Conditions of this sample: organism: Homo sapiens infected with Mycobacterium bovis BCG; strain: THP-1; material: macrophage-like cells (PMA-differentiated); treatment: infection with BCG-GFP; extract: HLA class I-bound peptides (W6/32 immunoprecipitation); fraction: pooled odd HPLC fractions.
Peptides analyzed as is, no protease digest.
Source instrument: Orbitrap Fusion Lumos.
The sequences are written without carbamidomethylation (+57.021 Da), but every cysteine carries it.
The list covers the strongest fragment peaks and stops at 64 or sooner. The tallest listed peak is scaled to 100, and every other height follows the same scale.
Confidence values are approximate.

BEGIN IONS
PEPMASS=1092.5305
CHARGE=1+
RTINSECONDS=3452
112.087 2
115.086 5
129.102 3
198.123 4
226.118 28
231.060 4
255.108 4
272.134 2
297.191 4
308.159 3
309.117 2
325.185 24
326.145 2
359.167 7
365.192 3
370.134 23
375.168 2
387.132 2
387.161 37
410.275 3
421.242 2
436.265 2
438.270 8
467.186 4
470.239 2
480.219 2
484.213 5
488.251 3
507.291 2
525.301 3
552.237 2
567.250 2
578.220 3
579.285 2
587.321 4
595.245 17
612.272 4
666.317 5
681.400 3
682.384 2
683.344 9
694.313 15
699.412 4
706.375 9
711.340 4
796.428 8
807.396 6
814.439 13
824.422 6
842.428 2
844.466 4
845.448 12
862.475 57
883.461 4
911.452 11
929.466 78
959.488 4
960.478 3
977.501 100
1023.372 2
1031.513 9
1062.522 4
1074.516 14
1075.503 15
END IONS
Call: DDRPQVLSY 0.99
Mods: none | Monoisotopic mass: 1091.5247 Da | Precursor error: -1.4 ppm | Bonds covered: 8 of 8 | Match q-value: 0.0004 | Source protein: Cullin-7 (CUL7, Q14999) | Residues: 1638-1646 | Precursor neutral mass: 1091.523 Da
Ion assignments: 112.087 R-NH3 immonium; 198.123 internal PQ-CO; 226.118 internal PQ; 231.060 b2; 272.134 internal DR; 325.185 internal PQV; 359.167 a3; 387.161 b3; 438.270 internal PQVL; 467.186 b4-NH3; 484.213 b4; 525.301 internal PQVLS; 595.245 b5-NH3; 612.272 b5; 683.344 a6; 694.313 b6-NH3; 706.375 y6; 711.340 b6; 796.428 a7; 807.396 b7-NH3; 824.422 b7; 844.466 y7-H2O; 845.448 y7-NH3; 862.475 y7; 883.461 a8; 911.452 b8; 959.488 y8-H2O; 960.478 y8-NH3; 977.501 y8; 1074.516 parent-H2O; 1075.503 parent-NH3